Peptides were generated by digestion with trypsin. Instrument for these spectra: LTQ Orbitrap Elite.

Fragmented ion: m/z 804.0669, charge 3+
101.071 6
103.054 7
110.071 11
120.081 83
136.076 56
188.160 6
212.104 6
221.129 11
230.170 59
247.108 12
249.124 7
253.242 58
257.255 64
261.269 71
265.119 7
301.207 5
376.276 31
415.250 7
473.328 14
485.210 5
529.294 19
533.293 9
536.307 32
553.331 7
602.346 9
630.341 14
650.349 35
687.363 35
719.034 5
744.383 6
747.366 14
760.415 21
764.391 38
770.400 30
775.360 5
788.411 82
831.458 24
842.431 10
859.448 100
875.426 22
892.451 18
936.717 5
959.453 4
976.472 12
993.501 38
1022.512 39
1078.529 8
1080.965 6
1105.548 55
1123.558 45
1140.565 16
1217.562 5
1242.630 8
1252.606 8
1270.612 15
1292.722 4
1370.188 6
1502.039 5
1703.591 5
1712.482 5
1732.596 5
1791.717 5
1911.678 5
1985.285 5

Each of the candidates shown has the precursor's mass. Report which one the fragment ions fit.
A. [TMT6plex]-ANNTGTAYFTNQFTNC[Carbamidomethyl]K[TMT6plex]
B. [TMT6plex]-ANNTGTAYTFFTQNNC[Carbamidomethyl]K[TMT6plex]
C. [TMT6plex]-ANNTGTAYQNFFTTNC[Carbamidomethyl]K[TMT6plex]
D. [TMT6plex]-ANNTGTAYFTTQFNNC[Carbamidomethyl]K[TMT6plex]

Option B. Matches among the b and y ions: 13 for A, 16 for B, 11 for C and 14 for D.

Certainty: 99%
Fragment ions: 376.276 [y1], 536.307 [y2], 650.349 [y3], 764.391 [y4], 892.451 [y5], 993.501 [y6], 1140.565 [y7], 301.207 [b1], 415.250 [b2], 529.294 [b3], 630.341 [b4], 687.363 [b5], 788.411 [b6], 859.448 [b7], 1022.512 [b8], 1123.558 [b9], 747.366 [y4-NH3], 875.426 [y5-NH3], 976.472 [y6-NH3], 770.400 [b6-H2O], 1105.548 [b9-H2O], 1252.606 [b10-H2O], 602.346 [a4], 760.415 [a6], 831.458 [a7], 221.129 [int. TF-CO], 247.108 [int. YT-H2O], 249.124 [int. TF], 265.119 [int. YT], 101.071 [Q immonium], 120.081 [F immonium], 136.076 [Y immonium], 230.170 [cleaved tag]